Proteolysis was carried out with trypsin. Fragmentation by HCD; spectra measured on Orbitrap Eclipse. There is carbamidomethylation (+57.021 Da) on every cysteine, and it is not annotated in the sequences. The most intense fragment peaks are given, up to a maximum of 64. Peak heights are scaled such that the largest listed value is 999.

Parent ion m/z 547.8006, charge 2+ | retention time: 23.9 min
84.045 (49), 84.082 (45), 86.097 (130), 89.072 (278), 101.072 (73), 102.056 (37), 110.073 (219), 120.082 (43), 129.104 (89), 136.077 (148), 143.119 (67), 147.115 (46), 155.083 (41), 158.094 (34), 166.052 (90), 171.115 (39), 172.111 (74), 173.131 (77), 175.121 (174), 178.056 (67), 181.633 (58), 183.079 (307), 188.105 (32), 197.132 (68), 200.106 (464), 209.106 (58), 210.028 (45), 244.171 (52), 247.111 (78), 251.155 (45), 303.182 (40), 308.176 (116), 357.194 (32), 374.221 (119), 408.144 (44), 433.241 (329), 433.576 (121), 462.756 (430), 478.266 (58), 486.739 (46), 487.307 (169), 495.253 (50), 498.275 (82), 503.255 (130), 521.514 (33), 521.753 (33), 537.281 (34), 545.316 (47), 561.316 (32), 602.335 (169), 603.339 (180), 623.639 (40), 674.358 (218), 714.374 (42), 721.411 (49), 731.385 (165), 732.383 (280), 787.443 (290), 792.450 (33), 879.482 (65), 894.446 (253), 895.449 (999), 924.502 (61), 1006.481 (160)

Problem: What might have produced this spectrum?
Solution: {"VAHLEEQLR": "98%"}

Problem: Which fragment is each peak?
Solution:
ion	m/z
imm. E-H2O	84.045
imm. L/I	86.097
imm. Q	101.072
imm. E	102.056
imm. H	110.073
a2	143.119
y1-NH3	158.094
b2	171.115
y1	175.121
b3	308.176
y7^2	462.756
y8^2	498.275
y4	545.316
y5	674.358
y6	787.443
y7	924.502
Probable co-eluting peptide: AQYEDIAQR, 2+, precursor 547.27. Ions: b2 200.106, y2 303.182, y3 374.221, y4 487.307, y5 602.335, y7 894.446